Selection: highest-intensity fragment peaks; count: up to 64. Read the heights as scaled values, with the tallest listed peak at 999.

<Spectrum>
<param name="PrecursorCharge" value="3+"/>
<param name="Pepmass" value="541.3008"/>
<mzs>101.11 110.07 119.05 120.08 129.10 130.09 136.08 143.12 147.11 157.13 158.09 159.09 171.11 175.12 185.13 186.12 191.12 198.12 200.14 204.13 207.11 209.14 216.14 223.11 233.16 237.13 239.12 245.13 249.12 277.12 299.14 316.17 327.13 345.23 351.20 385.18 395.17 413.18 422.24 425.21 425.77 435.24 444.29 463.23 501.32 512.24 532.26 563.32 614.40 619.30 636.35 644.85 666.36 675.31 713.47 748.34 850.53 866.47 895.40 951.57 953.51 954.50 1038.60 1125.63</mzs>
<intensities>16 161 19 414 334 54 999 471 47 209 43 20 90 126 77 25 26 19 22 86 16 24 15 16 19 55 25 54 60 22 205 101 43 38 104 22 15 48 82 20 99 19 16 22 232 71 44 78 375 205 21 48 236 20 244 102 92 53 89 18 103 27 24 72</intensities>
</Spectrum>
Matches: {"GLYYSSTHVIGVGIR": "probable"}
Formula: C74H116N20O21
Calculated monoisotopic mass: 1620.8624 Da
Precursor error: +11.2 ppm
Explained intensity: 57%
Cleavages seen: 12 of 14
Precursor neutral mass: 1620.881 Da
Stretches of unproven order: G1-L2, G13-I14
Peak labels:
| m/z | ion |
|---|---|
| 175.12 | y1 |
| 345.23 | y3 |
| 444.29 | y4 |
| 501.32 | y5 |
| 614.40 | y6 |
| 713.47 | y7 |
| 850.53 | y8 |
| 425.77 | y8^2 |
| 951.57 | y9 |
| 1038.60 | y10 |
| 1125.63 | y11 |
| 563.32 | y11^2 |
| 644.85 | y12^2 |
| 171.11 | b2 |
| 158.09 | y1-17 |
| 316.17 | b3-18 |
| 143.12 | a2 |
| 209.14 | int. HV-28 |
| 237.13 | int. HV |
| 239.12 | int. TH |
| 299.14 | int. YY-28 |
| 327.13 | int. YY |
| 413.18 | int. SSTH |
| 425.21 | int. STHV |
| 110.07 | Imm-H |
| 136.08 | Imm-Y |

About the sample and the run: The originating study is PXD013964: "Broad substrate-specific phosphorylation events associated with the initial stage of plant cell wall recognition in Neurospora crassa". This one is from Neurospora crassa. Sample details: strain: FGSC 2489; genotype: wild type; medium: Vogel's salts, pre-grown on 2% sucrose; treatment: D-xylose; dose: 2 mM; time: 2 minute. The peptides result from digestion with trypsin. Instrument | Q Exactive.